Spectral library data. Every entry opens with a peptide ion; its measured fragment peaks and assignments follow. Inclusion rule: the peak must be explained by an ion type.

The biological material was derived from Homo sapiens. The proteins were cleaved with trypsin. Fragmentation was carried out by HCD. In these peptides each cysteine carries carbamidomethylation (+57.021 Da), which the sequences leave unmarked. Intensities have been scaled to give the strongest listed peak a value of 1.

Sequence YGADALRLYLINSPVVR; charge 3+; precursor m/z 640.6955
70.0654|0.321 "immonium P"
72.0810|0.349 "immonium V"
86.0964|1.000 "immonium L/I"
87.0554|0.052 "immonium N"
136.0748|0.480 "immonium Y"
175.1178|0.070 "y1"
185.1261|0.049 "internal AL"
199.1790|0.083 "internal LI-28"
221.0903|0.100 "b2"
227.1739|0.042 "internal LI"
470.3067|0.067 "y4"
557.3360|0.042 "y5"
671.3815|0.111 "y6"
757.4667|0.047 "y13^2"
814.9699|0.047 "y14^2"
850.4843|0.046 "y15^2"
879.0012|0.082 "y16^2"
How sure: confident, 99%

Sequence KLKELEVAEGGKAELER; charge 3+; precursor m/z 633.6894
175.1192|0.484 "y1"
215.1394|0.146 "internal EL-28"
242.1865|0.232 "b2"
243.1345|0.265 "internal EL"
371.2291|0.173 "b6^2"
417.2465|0.292 "y3"
430.2354|0.386 "y8^2"
494.7572|0.184 "y9^2"
530.2755|0.250 "y10^2"
546.2887|0.294 "y4"
553.2967|0.152 "y15^3"
579.8102|0.215 "y11^2"
617.3261|0.981 "y5"
628.0161|0.163 "parent-17^3"
644.3303|0.216 "y12^2"
700.8727|0.323 "y13^2"
741.4521|0.194 "b6"
765.3952|0.237 "y14^2"
802.4433|0.250 "y7"
829.4421|0.798 "y15^2"
840.5184|0.150 "b7"
859.4645|1.000 "y8"
885.9836|0.230 "y16^2"
894.5237|0.171 "b8-17"
988.5075|0.678 "y9"
1059.5441|0.843 "y10"
1158.6133|0.344 "y11"
1287.6577|0.233 "y12"
How sure: confident, 99%

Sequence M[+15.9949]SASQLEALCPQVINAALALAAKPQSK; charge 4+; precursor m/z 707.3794
129.1024|0.105 "y1-18"
133.0431|0.417 "immonium C(cam)"
157.1335|0.103 "internal AL-28"
185.1283|0.202 "internal AL"
226.1186|0.281 "internal PQ"
256.1653|0.217 "internal AAL"
325.1873|0.186 "internal PQV"
459.2562|0.303 "y4"
574.0089|0.298 "y17^3"
634.2825|0.111 "b6"
658.3912|0.109 "y6"
698.4244|0.154 "y14^2"
729.4288|0.177 "y7"
747.9529|0.145 "y15^2"
763.3262|0.150 "b7"
834.3660|0.364 "b8"
842.5152|0.127 "y8"
860.5099|1.000 "y17^2"
913.5515|0.154 "y9"
940.5256|0.205 "y18^2"
947.4544|0.224 "b9"
1282.7467|0.100 "y13"
How sure: confident, 99%

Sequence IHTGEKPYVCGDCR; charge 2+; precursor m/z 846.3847
110.0721|0.105 "immonium H"
223.1561|0.119 "a2"
239.1149|0.105 "internal HT"
251.1513|0.784 "b2"
334.1888|0.055 "b3-18"
352.1994|0.203 "b3"
425.1799|0.047 "internal HTGE"
520.2524|0.072 "b5-18"
538.2647|0.210 "b5"
648.3487|0.052 "b6-18"
666.3618|0.196 "b6"
712.3037|0.050 "y12-18^2"
721.3112|0.435 "y12^2"
766.2907|0.060 "y6"
780.8353|0.234 "y13-18^2"
789.8412|0.465 "y13^2"
837.3784|0.596 "parent-18^2"
929.3489|0.048 "y7"
1026.4060|1.000 "y8"
1154.5009|0.218 "y9"
1283.5465|0.053 "y10"
1340.5657|0.292 "y11"
1423.6072|0.074 "y12-18"
1441.6160|0.513 "y12"
How sure: probable, 90%